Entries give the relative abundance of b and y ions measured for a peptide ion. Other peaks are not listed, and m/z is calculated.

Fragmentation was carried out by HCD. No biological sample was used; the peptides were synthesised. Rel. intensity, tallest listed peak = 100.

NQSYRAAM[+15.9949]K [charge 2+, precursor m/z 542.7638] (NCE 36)
147.113 → 70 <y1> / 243.109 → 58 <b2> / 294.148 → 19 <y2> / 330.141 → 9 <b3> /
360.675 → 3 <b6++> / 365.185 → 8 <y3> / 378.197 → 2 <y6++> / 396.193 → 3 <b7++> /
421.713 → 19 <y7++> / 436.222 → 15 <y4> / 469.711 → 2 <b8++> / 485.742 → 14 <y8++> /
592.324 → 9 <y5> / 649.305 → 11 <b5> / 720.342 → 10 <b6> / 755.387 → 26 <y6> /
791.379 → 31 <b7> / 842.419 → 100 <y7> / 938.415 → 9 <b8> / 970.477 → 6 <y8>

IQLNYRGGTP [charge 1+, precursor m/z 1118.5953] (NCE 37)
116.071 → 5 <y1> / 217.118 → 2 <y2> / 242.150 → 100 <b2> / 355.234 → 23 <b3> /
469.277 → 14 <b4> / 487.262 → 7 <y5> / 650.326 → 8 <y6> / 764.369 → 3 <y7> /
788.441 → 19 <b6> / 845.463 → 2 <b7> / 877.453 → 5 <y8> / 902.484 → 3 <b8> /
1003.532 → 6 <b9> / 1005.511 → 1 <y9>

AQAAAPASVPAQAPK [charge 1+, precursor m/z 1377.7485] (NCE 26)
244.166 → 1 <y2> / 271.140 → 1 <b3> / 315.203 → 1 <y3> / 342.177 → 2 <b4> /
413.214 → 6 <b5> / 443.261 → 1 <y4> / 510.267 → 4 <b6> / 581.304 → 7 <b7> /
611.351 → 100 <y6> / 668.336 → 2 <b8> / 710.420 → 5 <y7> / 767.405 → 16 <b9> /
797.452 → 8 <y8> / 864.457 → 2 <b10> / 935.495 → 2 <b11> / 965.541 → 36 <y10> /
1036.579 → 8 <y11> / 1063.553 → 6 <b12> / 1107.616 → 4 <y12> / 1134.590 → 16 <b13> /
1178.653 → 3 <y13>

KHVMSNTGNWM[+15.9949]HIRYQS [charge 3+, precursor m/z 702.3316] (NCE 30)
106.050 → 18 <y1> / 234.108 → 9 <y2> / 266.161 → 47 <b2> / 365.230 → 41 <b3> /
402.212 → 23 <y6++> / 485.232 → 13 <b9++> / 496.270 → 14 <b4> / 553.273 → 100 <y4> /
568.769 → 10 <y8++> / 578.272 → 19 <b10++> / 654.301 → 35 <y10++> / 666.357 → 48 <y5> /
697.345 → 29 <b6> / 720.319 → 14 <b12++> / 803.416 → 89 <y6> / 805.362 → 31 <y13++> /
855.414 → 21 <b8> / 870.883 → 86 <y14++> / 920.417 → 89 <y15++> / 936.443 → 17 <b15++> /
950.451 → 27 <y7> / 969.457 → 28 <b9> / 988.946 → 42 <y16++>

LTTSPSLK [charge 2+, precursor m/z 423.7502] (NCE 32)
147.113 → 33 <y1> / 215.139 → 37 <b2> / 260.197 → 9 <y2> / 444.282 → 65 <y4> /
531.314 → 25 <y5> / 632.361 → 100 <y6> / 733.409 → 74 <y7>

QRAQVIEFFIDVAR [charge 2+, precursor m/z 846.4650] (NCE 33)
175.119 → 53 <y1> / 246.156 → 11 <y2> / 285.167 → 15 <b2> / 345.224 → 100 <y3> /
356.204 → 5 <b3> / 460.251 → 5 <y4> / 486.767 → 9 <b8++> / 560.301 → 4 <b9++> /
573.336 → 4 <y5> / 583.331 → 4 <b5> / 674.356 → 7 <b11++> / 696.415 → 12 <b6> /
720.404 → 8 <y6> / 782.436 → 6 <y13++> / 825.458 → 30 <b7> / 867.472 → 28 <y7> /
972.526 → 18 <b8> / 996.515 → 26 <y8> / 1109.599 → 25 <y9> / 1119.595 → 13 <b9> /
1208.667 → 17 <y10> / 1232.679 → 6 <b10> / 1336.726 → 7 <y11> / 1347.706 → 81 <b11> /
1407.763 → 33 <y12> / 1446.774 → 5 <b12> / 1517.811 → 12 <b13>

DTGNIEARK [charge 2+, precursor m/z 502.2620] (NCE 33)
147.113 → 64 <y1> / 374.251 → 26 <y3> / 388.146 → 38 <b4> / 394.225 → 52 <y7++> /
444.749 → 39 <y8++> / 503.294 → 100 <y4> / 616.378 → 34 <y5> / 730.421 → 42 <y6> /
787.442 → 85 <y7>

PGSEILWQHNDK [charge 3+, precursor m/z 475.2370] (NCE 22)
147.113 → 22 <y1> / 155.081 → 13 <b2> / 242.114 → 8 <b3> / 257.124 → 11 <y4++> /
262.140 → 6 <y2> / 371.156 → 19 <b4> / 376.183 → 15 <y3> / 414.193 → 39 <y6++> /
470.735 → 28 <y7++> / 484.240 → 49 <b5> / 513.242 → 42 <y4> / 524.764 → 12 <b9++> /
527.277 → 10 <y8++> / 581.786 → 8 <b10++> / 597.324 → 46 <b6> / 635.315 → 37 <y10++> /
639.299 → 25 <b11++> / 641.300 → 27 <y5> / 663.826 → 100 <y11++> / 783.404 → 10 <b7> /
827.379 → 27 <y6>

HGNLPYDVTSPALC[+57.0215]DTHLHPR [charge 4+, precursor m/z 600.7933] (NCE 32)
175.119 → 9 <y1> / 195.088 → 13 <b2> / 260.137 → 15 <b5++> / 272.172 → 46 <y2> /
309.131 → 15 <b3> / 341.669 → 2 <b6++> / 380.714 → 10 <y6++> / 399.182 → 13 <b7++> /
409.231 → 27 <y3> / 422.215 → 97 <b4> / 438.228 → 2 <y7++> / 439.556 → 19 <y11+++> /
448.717 → 3 <b8++> / 468.566 → 3 <y12+++> / 499.241 → 7 <b9++> / 518.243 → 10 <y8++> /
519.267 → 7 <b5> / 522.315 → 13 <y4> / 574.785 → 24 <y9++> / 610.304 → 22 <y10++> /
658.830 → 100 <y11++> / 660.320 → 6 <y17+++> / 682.331 → 16 <b6> / 683.344 → 6 <b13++> /
702.346 → 31 <y12++> / 752.870 → 29 <y13++> / 760.421 → 15 <y6> / 797.358 → 74 <b7> /
802.404 → 4 <y14++> / 859.918 → 4 <y15++> / 875.448 → 14 <y7> / 896.426 → 15 <b8> /
941.449 → 2 <y16++> / 997.474 → 3 <b9> / 1035.479 → 21 <y8> / 1084.506 → 2 <b10> /
1148.563 → 9 <y9> / 1219.600 → 5 <y10> / 1316.653 → 5 <y11>